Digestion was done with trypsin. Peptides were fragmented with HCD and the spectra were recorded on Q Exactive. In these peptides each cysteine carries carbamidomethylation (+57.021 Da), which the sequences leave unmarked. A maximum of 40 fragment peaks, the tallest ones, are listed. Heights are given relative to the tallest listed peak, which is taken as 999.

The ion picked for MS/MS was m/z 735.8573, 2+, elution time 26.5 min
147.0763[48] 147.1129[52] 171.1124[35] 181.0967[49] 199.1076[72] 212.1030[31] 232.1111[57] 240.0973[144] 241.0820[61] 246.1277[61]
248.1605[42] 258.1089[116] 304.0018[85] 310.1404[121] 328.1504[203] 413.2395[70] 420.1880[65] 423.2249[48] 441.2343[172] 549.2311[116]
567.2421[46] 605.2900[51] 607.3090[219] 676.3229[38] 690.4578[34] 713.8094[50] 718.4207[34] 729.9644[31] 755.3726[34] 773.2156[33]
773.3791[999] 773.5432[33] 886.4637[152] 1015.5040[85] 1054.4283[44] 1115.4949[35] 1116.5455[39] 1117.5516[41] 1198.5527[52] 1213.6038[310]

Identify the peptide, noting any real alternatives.
EQPTEIPASGQGEK 99%

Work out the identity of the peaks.
y1+ +K	147.1129
y6+	605.2900
y7+ +A	676.3229
y8+ +P	773.3791
y9+ +I	886.4637
y10+ +E	1015.5040
y11+ +T	1116.5455
y12+ +P	1213.6038
y12++	607.3090
b2+ +EQ	258.1089
y8-H2O+	755.3726
b2-H2O+	240.0973
b2-NH3+	241.0820
b5-H2O+	567.2421
PT-CO internal	171.1124
PT-H2O internal	181.0967
PT internal	199.1076
PTE-H2O internal	310.1404
PTE internal	328.1504
PTEI internal	441.2343
y11+ 13C	1117.5516